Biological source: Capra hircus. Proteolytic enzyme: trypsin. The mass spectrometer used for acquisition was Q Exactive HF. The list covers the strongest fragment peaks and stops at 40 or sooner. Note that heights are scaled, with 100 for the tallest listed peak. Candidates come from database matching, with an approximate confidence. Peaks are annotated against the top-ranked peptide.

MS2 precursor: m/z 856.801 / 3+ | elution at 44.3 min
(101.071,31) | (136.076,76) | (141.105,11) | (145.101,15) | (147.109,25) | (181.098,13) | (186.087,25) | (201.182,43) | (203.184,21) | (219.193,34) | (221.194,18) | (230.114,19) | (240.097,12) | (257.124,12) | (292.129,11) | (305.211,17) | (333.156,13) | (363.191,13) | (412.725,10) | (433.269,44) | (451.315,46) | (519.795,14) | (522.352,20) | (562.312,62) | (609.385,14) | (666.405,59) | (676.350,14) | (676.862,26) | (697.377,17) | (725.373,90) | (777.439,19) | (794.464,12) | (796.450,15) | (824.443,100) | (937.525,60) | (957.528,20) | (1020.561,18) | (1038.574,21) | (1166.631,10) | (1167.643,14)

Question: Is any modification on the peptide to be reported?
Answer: Yes. Modification(s): an iTRAQ 8-plex tag on the N-terminus and an iTRAQ 8-plex tag on K17.

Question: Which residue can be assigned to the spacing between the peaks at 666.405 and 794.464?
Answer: Peak-to-peak difference 128.059; matches glutamine (Q), residue mass 128.059.

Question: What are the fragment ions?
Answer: 451.315 = y1 +K(itraq8); 522.352 = y2 +A; 609.385 = y3 +S; 666.405 = y4 +G; 794.464 = y5 +Q; 957.528 = y6 +Y; 433.269 = b1 +(itraq8)-Q; 562.312 = b2 +E; 725.373 = b3 +Y; 824.443 = b4 +V; 937.525 = b5 +L; 1038.574 = b6 +T; 1166.631 = b7 +Q; 777.439 = y5-NH3; 1020.561 = b6-H2O; 697.377 = a3; 796.450 = a4; 186.087 = internal QG; 230.114 = internal TQ; 257.124 = internal QQ; 292.129 = internal YQ; 333.156 = internal QGF; 101.071 = imm(Q); 136.076 = imm(Y); 305.211 = intact tag; 1167.643 = b7 M+1

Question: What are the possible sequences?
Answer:
1) (itraq8)-QEYVLTQQGFIYQGSAK(itraq8) (0.99)

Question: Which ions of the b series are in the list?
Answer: b1, b2, b3, b4, b5, b6 and b7.